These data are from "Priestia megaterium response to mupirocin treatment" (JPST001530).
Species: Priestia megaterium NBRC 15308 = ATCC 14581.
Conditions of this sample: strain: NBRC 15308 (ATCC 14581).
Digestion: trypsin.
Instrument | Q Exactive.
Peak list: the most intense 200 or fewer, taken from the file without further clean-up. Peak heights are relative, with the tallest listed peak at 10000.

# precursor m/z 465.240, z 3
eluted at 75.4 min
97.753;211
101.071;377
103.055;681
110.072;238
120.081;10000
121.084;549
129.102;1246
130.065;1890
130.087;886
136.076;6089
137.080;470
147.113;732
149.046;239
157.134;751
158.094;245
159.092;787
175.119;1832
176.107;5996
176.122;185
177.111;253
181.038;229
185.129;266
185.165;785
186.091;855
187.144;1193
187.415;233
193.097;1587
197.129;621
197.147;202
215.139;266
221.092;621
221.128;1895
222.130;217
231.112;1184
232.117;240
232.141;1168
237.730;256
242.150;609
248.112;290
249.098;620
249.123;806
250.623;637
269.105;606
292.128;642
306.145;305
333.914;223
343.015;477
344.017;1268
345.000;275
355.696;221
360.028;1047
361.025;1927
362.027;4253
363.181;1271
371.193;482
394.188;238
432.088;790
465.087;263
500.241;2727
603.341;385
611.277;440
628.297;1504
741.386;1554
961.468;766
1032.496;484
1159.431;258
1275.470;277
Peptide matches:
  FTLAGYLQHMGR, 99%
PTMs: none
Chemical formula: C63H96N18O16S
Backbone bonds with an ion: 9 of 11
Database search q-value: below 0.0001
Observed mass: 1392.698 Da
Peak assignments:
175.12 y1 +R
232.14 y2 +G
363.18 y3 +M
500.24 y4 +H
250.62 y4++
628.30 y5 +Q
741.39 y6 +L
371.19 y6++
961.47 y8 +GY
1032.50 y9 +A
249.12 b2 +FT
158.09 y1-NH3
611.28 y5-NH3
231.11 b2-H2O
221.13 a2
157.13 int(LA-CO)
185.13 int(LA)
187.14 int(TL-CO)
193.10 int(GY-CO)
197.13 int(TL-H2O)
215.14 int(TL)
221.09 int(GY)
242.15 int(LQ)
269.11 int(HM)
292.13 int(AGY)
101.07 imm. Q
110.07 imm. H
120.08 imm. F
136.08 imm. Y
121.08 imm. F iso1
137.08 imm. Y iso1
176.12 y1 iso1
222.13 a2 iso1
232.12 b2-H2O iso1